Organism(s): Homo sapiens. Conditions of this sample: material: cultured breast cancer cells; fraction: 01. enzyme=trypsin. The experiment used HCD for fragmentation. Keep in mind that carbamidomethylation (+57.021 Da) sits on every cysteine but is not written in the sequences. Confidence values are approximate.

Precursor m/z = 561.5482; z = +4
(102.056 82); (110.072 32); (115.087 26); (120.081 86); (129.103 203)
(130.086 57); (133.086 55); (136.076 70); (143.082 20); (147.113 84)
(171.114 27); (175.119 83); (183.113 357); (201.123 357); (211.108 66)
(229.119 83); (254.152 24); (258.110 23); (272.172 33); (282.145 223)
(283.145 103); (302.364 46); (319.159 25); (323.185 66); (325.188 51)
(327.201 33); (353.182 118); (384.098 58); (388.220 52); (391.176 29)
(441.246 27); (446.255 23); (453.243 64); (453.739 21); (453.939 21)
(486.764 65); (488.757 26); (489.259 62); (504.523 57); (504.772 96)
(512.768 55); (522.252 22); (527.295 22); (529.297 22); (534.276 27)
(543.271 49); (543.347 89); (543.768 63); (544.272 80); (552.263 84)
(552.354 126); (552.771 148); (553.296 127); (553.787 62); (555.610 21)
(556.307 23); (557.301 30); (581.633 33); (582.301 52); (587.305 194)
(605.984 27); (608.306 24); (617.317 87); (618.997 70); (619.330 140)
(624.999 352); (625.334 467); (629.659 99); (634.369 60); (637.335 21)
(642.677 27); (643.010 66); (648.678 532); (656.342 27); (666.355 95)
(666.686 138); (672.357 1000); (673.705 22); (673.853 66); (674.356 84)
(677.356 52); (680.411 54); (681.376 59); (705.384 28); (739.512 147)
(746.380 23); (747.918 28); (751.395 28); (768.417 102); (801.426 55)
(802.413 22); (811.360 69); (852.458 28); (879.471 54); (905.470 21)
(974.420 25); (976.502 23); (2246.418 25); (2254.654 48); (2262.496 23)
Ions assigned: 147.113 y1, 388.220 y4, 681.376 y6, 768.417 y7, 905.470 y8, 453.243 y8++, 976.502 y9, 488.757 y9++, 617.317 y11++, 673.853 y12++, 802.413 y14++, 587.305 y15+++, 624.999 y16+++, 648.678 y17+++, 486.764 y17++++, 672.357 y18+++, 504.523 y18++++, 705.384 y19+++, 229.119 b2, 619.330 b16+++, 129.103 y1-H2O, 130.086 y1-NH3, 527.295 y5-NH3, 751.395 y7-NH3, 544.272 y10-NH3++, 608.306 y11-H2O++, 211.108 b2-H2O, 282.145 b3-H2O, 353.182 b4-H2O, 879.471 b8-H2O, 625.334 b11-H2O++, 102.056 a1, 201.123 a2, 557.301 parent-NH3++++, 115.087 internal-AA-CO, 143.082 internal-AA, 171.114 internal-VA, 258.110 internal-EQ, 110.072 imm H, 504.772 y18++++ 13C, 674.356 y12++ 13C
Ranked matches:
* EVAALREQLEQAHSHRPSGK	0.99
Formula: C94H155N33O31; Protein: Serine/threonine-protein kinase MRCK gamma (CDC42BPG, Q6DT37); Position in protein: 612-631; Order taken from the database: E7-Q8, E10-Q11, H15-R16, P17-G19